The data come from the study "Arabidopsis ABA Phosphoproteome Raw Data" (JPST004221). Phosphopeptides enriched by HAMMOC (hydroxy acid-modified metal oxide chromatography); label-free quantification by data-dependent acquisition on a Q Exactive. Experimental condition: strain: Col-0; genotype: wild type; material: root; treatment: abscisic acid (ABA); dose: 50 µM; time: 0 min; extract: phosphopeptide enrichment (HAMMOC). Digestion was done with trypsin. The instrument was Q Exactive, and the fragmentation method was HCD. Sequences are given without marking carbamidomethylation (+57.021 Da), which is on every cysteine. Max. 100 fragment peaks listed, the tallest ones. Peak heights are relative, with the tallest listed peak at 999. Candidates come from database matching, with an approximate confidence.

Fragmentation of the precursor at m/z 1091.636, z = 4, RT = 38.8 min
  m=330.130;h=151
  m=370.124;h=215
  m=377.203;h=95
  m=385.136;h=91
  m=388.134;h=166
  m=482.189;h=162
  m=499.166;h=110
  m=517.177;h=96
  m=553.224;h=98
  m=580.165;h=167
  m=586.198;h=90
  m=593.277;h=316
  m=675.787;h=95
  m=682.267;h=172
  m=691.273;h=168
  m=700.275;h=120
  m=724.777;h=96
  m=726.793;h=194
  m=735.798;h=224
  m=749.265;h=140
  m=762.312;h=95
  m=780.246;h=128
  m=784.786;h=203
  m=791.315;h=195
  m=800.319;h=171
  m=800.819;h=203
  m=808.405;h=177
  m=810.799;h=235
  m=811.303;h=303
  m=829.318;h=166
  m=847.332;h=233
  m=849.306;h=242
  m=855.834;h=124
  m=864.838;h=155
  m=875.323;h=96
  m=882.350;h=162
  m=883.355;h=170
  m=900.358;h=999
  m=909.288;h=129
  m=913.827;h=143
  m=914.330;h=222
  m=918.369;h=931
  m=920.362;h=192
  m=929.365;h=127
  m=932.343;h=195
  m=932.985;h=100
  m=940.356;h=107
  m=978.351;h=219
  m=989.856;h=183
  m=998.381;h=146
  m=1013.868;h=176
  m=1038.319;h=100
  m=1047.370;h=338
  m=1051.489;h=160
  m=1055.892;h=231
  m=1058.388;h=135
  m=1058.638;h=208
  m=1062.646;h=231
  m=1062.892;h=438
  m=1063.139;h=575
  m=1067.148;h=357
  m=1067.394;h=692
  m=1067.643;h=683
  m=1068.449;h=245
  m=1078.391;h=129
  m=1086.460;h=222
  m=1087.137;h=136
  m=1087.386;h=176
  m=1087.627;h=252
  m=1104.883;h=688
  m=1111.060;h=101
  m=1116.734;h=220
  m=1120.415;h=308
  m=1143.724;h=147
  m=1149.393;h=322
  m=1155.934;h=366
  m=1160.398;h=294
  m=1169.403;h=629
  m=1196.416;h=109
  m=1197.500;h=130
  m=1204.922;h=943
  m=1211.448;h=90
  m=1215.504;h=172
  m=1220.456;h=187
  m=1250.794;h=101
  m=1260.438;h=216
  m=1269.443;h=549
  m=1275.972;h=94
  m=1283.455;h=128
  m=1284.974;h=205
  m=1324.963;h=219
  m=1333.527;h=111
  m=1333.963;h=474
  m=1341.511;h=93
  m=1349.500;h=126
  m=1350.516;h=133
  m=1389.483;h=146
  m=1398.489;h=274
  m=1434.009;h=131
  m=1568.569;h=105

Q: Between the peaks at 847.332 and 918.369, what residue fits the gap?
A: The spacing of 71.037 matches alanine (A), whose residue mass is 71.037.

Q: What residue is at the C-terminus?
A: Lysine, written K.

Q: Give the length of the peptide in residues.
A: Peptide length = 38 residues.

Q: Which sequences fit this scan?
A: EEEESKDAPAES[Phospho]DAEEEAEDDDNEGDDS[Phospho]DNESKSEETK [0.99]

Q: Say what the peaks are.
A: {"377.203": "y3", "593.277": "y5", "808.405": "y7", "1051.489": "y9", "1333.527": "y11", "724.777": "y12^2", "810.799": "y14^2", "875.323": "y15^2", "932.343": "y16^2", "989.856": "y17^2", "1047.370": "y18^2", "1104.883": "y19^2", "1169.403": "y20^2", "1204.922": "y21^2", "1269.443": "y22^2", "1333.963": "y23^2", "1398.489": "y24^2", "1434.009": "y25^2", "1149.393": "y30^3", "388.134": "b3", "517.177": "b4", "847.332": "b7", "918.369": "b8", "1086.460": "b10", "1215.504": "b11", "749.265": "b13^2", "1568.569": "b14", "784.786": "b14^2", "849.306": "b15^2", "913.827": "b16^2", "978.351": "b17^2", "1013.868": "b18^2", "1078.391": "b19^2", "675.787": "y12-H3PO4^2", "883.355": "y16-H3PO4^2", "1055.892": "y19-H3PO4^2", "1120.415": "y20-H3PO4^2", "1160.398": "y20-H2O^2", "1155.934": "y21-H3PO4^2", "1196.416": "y21-NH3^2", "1220.456": "y22-H3PO4^2", "1260.438": "y22-H2O^2", "1284.974": "y23-H3PO4^2", "1324.963": "y23-H2O^2", "1349.500": "y24-H3PO4^2", "1389.483": "y24-H2O^2", "370.124": "b3-H2O", "499.166": "b4-H2O", "586.198": "b5-H2O", "829.318": "b7-H2O", "900.358": "b8-H2O", "1068.449": "b10-H2O", "1197.500": "b11-H2O", "700.275": "b13-H3PO4^2", "735.798": "b14-H3PO4^2", "800.319": "b15-H3PO4^2", "864.838": "b16-H3PO4^2", "929.365": "b17-H3PO4^2", "1067.148": "p-H3PO4^4", "1087.137": "p-H2O^4", "1087.386": "p-NH3^4", "330.130": "internal AEE", "580.165": "internal PAES[Phospho]D", "800.819": "b15-H3PO4^2+i", "811.303": "y14^2+i", "914.330": "b16^2+i", "1067.394": "p-H3PO4^4+i", "1067.643": "p-H3PO4^4+2i"}

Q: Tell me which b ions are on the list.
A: b3, b4, b7, b8, b10, b11, b13, b14, b15, b16, b17, b18 and b19.